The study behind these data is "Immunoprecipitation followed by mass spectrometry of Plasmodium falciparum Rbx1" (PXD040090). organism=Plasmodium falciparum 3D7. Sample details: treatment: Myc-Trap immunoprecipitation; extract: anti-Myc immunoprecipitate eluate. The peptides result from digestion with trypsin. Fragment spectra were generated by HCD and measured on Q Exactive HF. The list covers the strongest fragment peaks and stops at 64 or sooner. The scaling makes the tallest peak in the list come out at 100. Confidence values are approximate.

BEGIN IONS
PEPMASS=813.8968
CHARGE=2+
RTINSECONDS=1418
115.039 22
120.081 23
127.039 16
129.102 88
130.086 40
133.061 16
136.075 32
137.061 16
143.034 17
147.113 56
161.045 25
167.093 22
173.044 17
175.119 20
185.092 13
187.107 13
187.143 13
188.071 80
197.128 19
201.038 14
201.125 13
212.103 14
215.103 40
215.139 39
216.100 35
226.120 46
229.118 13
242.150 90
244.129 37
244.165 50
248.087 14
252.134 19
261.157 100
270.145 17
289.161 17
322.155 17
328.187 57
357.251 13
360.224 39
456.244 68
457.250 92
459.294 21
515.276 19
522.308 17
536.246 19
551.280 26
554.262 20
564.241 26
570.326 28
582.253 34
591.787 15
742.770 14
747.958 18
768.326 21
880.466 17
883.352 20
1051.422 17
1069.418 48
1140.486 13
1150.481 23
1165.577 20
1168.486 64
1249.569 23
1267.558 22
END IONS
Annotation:
m/z 147.113: y1 +K
m/z 261.157: y2 +N
m/z 360.224: y3 +V
m/z 459.294: y4 +V
m/z 591.787: y10 2+
m/z 582.253: b5
m/z 768.326: b6 +W
m/z 883.352: b7 +D
m/z 1069.418: b9 +EG
m/z 1168.486: b10 +V
m/z 1267.558: b11 +V
m/z 129.102: y1-H2O
m/z 130.086: y1-NH3
m/z 244.129: y2-NH3
m/z 1165.577: y10-NH3
m/z 564.241: b5-H2O
m/z 1051.422: b9-H2O
m/z 1150.481: b10-H2O
m/z 1249.569: b11-H2O
m/z 215.139: a2
What it could be: {"EIDSHWDEGVVVNK": "90%"}
Theoretical neutral mass: 1625.7686 Da; Precursor error: +6.4 ppm; Cleavages seen: 9 of 13; Protein match: Mini-chromosome maintenance complex-binding protein, putative (PF3D7_1412100, Q8ILX3); Protein positions: 22-35; Taxon: Plasmodium falciparum; Observed mass: 1625.779 Da